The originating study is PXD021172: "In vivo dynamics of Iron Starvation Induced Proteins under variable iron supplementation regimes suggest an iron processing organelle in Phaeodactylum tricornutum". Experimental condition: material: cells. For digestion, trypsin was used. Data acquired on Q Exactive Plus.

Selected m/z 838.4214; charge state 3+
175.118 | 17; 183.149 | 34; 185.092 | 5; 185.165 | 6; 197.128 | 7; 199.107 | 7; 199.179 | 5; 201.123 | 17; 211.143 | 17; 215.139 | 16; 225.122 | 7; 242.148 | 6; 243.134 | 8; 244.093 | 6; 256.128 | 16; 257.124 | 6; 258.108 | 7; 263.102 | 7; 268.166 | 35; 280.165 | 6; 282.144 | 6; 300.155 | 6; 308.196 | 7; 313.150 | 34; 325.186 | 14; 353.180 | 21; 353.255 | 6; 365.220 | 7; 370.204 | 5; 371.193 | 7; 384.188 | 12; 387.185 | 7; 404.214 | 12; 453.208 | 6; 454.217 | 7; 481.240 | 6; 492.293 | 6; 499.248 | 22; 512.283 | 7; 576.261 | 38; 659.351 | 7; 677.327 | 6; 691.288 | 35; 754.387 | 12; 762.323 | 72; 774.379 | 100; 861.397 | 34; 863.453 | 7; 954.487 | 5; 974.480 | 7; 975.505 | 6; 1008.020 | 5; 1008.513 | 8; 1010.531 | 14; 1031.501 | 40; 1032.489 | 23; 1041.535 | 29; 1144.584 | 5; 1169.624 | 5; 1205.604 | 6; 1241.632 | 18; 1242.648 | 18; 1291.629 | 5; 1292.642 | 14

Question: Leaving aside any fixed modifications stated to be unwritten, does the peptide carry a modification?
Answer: Nope.

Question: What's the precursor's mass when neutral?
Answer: With 1.00728 as the proton mass, (m/z − 1.00728) × 3 = 2512.242 Da.

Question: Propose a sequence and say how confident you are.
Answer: ELGAQPPLGFFDPLGLVADGDQEK
Certainty: 99%

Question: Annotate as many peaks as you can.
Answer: y7 at 762.323 | y10 at 1031.501 | y5 at 576.261 | internal-PLG at 268.166 | y6 at 691.288 | internal-PL-CO at 183.149 | y8 at 861.397 | b5 at 499.248 | b4-H2O at 353.180 | y12 at 1241.632 | internal-PL at 211.143 | a2 at 215.139 | b10 at 1010.531 | y3 at 404.214 | b2 at 243.134 | internal-PPL at 308.196 | y3-NH3 at 387.185 | y9 at 974.480 | internal-FD at 263.102 | internal-PPLGF at 512.283 | internal-PPLG at 365.220 | b9 at 863.453 | b4 at 371.193 | b2-H2O at 225.122 | internal-PPLGFF at 659.351 | internal-QE at 258.108 | internal-PLGFFD at 677.327 | b3 at 300.155 | internal-DQ at 244.093 | internal-GAQ at 257.124 | b3-H2O at 282.144 | b5-H2O at 481.240 | internal-LGA at 242.148 | y19++ at 1008.020 | y11 at 1144.584

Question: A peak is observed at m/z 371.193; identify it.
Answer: m/z 371.193 is identified as b4, representing the first 4 residues (ELGA), charge 1+.

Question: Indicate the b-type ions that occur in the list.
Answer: b2, b3, b4, b5, b9 and b10.

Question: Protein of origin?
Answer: Fucoxanthin-chlorophyll a-c binding protein C, chloroplastic (FCPC, Q08586), residues 36 to 59 (shared; other genes: 7).